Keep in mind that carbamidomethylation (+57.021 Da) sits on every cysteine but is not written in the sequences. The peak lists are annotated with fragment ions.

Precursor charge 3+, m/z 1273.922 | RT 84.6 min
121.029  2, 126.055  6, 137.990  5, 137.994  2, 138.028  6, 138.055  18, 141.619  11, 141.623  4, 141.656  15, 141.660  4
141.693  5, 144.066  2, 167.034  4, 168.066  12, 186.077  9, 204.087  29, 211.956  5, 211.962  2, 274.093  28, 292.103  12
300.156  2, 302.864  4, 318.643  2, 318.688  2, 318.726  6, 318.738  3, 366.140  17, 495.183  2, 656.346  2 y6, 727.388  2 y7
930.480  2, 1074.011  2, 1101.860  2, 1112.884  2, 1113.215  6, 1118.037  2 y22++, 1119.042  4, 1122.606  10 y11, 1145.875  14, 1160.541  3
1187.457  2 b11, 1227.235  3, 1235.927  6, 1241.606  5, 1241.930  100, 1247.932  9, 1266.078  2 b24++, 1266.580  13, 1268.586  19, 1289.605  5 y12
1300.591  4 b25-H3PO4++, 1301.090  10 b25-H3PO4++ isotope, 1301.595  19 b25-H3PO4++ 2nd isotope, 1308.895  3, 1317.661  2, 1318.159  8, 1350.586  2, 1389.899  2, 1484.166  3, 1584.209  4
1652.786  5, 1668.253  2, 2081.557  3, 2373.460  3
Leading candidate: AAEDMPEAEQDLERPPTPAGGRPDS[Phospho]PGLQAPAGQQR
P(correct): 0.60
Could also be: another sequence or form, probability 0.40
Precursor neutral mass: 3818.744 Da

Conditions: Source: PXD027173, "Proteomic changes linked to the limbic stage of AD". Source species: Homo sapiens. The digesting enzyme was trypsin. Tandem mass spectra were obtained on Q Exactive HF by means of HCD fragmentation.